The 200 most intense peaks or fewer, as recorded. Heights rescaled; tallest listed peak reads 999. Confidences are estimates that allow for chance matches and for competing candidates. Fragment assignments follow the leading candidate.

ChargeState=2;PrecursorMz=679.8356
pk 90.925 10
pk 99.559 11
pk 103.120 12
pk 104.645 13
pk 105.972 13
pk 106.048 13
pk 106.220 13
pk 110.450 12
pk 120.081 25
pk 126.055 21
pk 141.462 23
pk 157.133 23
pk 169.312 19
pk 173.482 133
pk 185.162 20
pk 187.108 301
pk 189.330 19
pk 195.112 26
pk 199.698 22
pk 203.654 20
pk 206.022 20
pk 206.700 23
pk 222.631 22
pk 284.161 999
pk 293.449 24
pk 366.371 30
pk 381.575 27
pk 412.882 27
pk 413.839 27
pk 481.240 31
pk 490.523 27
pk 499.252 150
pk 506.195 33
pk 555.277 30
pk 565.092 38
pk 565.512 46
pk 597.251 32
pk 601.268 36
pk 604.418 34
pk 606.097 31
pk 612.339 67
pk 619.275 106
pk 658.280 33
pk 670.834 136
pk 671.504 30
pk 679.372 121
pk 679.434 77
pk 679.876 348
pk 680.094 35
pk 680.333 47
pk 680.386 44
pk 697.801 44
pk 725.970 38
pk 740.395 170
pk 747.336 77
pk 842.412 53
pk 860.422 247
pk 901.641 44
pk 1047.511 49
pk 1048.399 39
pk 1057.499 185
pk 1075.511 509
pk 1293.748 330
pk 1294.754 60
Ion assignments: 187.108 y2, 284.161 y3, 499.252 y6, 612.339 y7, 740.395 y9, 506.195 b5, 619.275 b6, 747.336 b8, 860.422 b9, 1075.511 b12, 481.240 y6-H2O, 555.277 b6-CH4SO, 601.268 b6-H2O, 658.280 b7-H2O, 842.412 b9-H2O, 1057.499 b12-H2O, 1047.511 a12, 670.834 precursor-H2O 2+, 195.112 PP internal
Putative peptide: ATM[+15.9949]EGIGAIGGTPPA
Assignment confidence: 90%
Modified residues: oxidation on M3; Elemental formula: C57H95N15O21S; Monoisotopic mass: 1357.6548 Da; Error: +1.4 ppm; Intensity explained: 61%; Organism: Homo sapiens; Observed mass: 1357.657 Da; Order not shown by the fragments: A1-G5, G7-A8, G10-T12, P14-A15

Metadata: The biological material was derived from Homo sapiens. The sample: run type: fraction series; strain: SK-N-MC expressing HLA-A*02:01; material: cells; health: Ewing sarcoma; treatment: untreated; extract: HLA class I peptides (bb7.2 immunoprecipitation); fraction: 8. The peptides were not produced by a protease digestion step. Instrument used: Orbitrap Fusion.